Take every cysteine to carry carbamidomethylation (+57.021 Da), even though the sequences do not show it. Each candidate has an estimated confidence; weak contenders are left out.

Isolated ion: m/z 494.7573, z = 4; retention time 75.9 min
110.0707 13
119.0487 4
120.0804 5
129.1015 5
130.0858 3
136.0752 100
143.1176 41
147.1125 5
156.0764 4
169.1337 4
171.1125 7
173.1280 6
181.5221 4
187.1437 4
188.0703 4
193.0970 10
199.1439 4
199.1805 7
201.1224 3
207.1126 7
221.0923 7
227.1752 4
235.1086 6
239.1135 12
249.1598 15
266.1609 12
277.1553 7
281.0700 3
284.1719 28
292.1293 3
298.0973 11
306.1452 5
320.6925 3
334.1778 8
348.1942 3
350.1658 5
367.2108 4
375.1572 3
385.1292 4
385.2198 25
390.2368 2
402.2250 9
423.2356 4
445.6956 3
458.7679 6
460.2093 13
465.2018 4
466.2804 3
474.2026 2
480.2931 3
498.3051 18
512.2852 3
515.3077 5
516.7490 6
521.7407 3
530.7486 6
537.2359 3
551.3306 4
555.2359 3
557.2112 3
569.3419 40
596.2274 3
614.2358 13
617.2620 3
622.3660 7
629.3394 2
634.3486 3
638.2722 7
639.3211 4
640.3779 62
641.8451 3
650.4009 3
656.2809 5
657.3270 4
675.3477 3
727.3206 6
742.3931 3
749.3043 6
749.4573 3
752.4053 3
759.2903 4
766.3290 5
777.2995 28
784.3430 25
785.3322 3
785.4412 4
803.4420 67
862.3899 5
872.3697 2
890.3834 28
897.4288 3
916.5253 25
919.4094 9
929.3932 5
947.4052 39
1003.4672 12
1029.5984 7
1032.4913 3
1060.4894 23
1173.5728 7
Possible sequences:
  GLCHSTAGYLLYAALTHK - high
Modifications: only the fixed ones
Molecular formula: C89H138N24O25S
Protein's organism: Toxoplasma gondii
Order not fixed by the main ion series: G1-L2, C3-S5
Labelled peaks:
110.0707: H immonium
129.1015: y1-H2O
130.0858: y1-NH3
136.0752: Y immonium
143.1176: a2
147.1125: y1
171.1125: b2
193.0970: internal GY-CO
199.1805: internal LL-CO
207.1126: internal YA-CO
221.0923: internal GY
227.1752: internal LL
235.1086: internal YA
239.1135: internal TH
249.1598: internal YL-CO
266.1609: y2-H2O
277.1553: internal YL
284.1719: y2
292.1293: internal AGY
298.0973: internal CH
306.1452: internal YAA
320.6925: y6++
334.1778: internal GYL
348.1942: internal LYA
367.2108: y3-H2O
385.1292: internal CHS
385.2198: y3
390.2368: internal YLL
402.2250: y7++
423.2356: internal ALTH
458.7679: y8++
465.2018: b9-H2O++
474.2026: b9++
480.2931: y4-H2O
498.3051: y4
515.3077: y9++
521.7407: b10-H2O++
530.7486: b10++
551.3306: y5-H2O
555.2359: b5
569.3419: y5
622.3660: y6-H2O
638.2722: b6-H2O
640.3779: y6
656.2809: b6
727.3206: b7
766.3290: b8-H2O
784.3430: b8
803.4420: y7
916.5253: y8
919.4094: a9
929.3932: b9-H2O
947.4052: b9
1032.4913: a10
1060.4894: b10
1173.5728: b11

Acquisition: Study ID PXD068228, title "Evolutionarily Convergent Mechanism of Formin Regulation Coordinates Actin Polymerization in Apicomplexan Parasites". Sample origin: Toxoplasma gondii ME49. Sample details: strain: ME49; extract: in-gel tryptic digest. For digestion, trypsin was used. Mass spectrometer: Orbitrap Eclipse.